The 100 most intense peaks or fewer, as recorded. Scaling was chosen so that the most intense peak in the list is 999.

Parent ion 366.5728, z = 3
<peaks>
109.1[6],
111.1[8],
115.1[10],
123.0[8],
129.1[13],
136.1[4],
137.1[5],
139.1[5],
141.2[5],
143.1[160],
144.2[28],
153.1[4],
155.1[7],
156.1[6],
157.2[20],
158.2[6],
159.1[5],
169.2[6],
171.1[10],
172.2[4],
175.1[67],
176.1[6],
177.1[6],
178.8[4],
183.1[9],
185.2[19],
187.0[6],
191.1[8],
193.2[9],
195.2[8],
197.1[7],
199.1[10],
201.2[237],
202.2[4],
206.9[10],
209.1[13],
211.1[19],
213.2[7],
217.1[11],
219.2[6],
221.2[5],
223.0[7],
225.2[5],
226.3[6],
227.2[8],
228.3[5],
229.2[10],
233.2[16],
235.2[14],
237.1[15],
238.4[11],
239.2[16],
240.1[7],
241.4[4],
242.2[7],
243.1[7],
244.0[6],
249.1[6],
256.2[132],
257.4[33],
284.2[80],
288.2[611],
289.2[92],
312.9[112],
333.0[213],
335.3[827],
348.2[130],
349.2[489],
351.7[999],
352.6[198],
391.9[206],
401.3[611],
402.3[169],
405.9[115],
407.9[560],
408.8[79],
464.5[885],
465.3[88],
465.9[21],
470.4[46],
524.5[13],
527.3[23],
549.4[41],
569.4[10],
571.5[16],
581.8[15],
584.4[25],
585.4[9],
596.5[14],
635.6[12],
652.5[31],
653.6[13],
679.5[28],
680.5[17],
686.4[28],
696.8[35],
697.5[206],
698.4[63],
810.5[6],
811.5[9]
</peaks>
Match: [Carbamidomethyl]-LIKDGLIIR
ID confidence: leaning
Precursor neutral mass: 1096.697 Da
Assigned peaks: 175.1 y1 +R; 288.2 y2 +I; 401.3 y3 +I; 201.2 y3++; 686.4 y6 +DGL; 407.9 y7++ +K; 464.5 y8++ +I; 284.2 b2 +[Carbamidomethyl]-LI; 527.3 b4 +KD; 584.4 b5 +G; 697.5 b6 +L; 349.2 b6++; 405.9 b7++ +I; 679.5 b6-H2O; 143.1 a1; 256.2 a2; 402.3 y3 M+1; 585.4 b5 M+1; 698.4 b6 M+1

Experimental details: Species listed for the study: Homo sapiens and Mus musculus. Proteins were digested with trypsin. Expect fragment mass errors of up to 0.5 m/z.